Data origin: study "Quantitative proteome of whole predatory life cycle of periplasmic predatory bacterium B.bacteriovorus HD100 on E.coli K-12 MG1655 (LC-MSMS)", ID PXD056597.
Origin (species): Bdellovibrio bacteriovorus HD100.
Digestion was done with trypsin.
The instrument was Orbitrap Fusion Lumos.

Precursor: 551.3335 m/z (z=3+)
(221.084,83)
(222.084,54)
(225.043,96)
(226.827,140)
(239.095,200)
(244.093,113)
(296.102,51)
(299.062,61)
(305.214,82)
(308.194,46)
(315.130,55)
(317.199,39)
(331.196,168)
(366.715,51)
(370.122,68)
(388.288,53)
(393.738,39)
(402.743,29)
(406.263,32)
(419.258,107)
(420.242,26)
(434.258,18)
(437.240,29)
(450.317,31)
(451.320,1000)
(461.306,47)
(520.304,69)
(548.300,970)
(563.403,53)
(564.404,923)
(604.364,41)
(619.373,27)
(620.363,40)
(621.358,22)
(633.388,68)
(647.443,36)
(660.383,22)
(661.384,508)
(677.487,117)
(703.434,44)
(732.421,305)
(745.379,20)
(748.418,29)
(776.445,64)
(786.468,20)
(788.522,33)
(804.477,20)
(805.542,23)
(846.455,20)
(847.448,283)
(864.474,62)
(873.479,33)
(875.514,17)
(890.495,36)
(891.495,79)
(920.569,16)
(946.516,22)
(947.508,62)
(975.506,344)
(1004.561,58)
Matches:
1. (tmtpro)-NEIADQILK(tmtpro) (99%)
PTMs: a TMTpro tag on the N-terminus and a TMTpro tag on K9 | Formula: C61[13C]14H128N14[15N]4O22 | Calculated mass: 1650.9802 Da | Precursor mass error: -0.9 ppm | Cleavages seen: 8 of 8 | Source protein: TIGR03545 family protein (Bd2946, Q6MJ40) | Species: Bdellovibrio bacteriovorus | Observed mass: 1650.979 Da | Stretches of unproven order: none
Fragment ions: 451.320 -> y1+, 564.404 -> y2+, 677.487 -> y3+, 805.542 -> y4+, 920.569 -> y5+, 419.258 -> b1+, 548.300 -> b2+, 661.384 -> b3+, 732.421 -> b4+, 847.448 -> b5+, 975.506 -> b6+, 788.522 -> y4-NH3+, 520.304 -> a2+, 633.388 -> a3+, 947.508 -> a6+, 244.093 -> internal DQ, 315.130 -> internal ADQ, 305.214 -> intact tag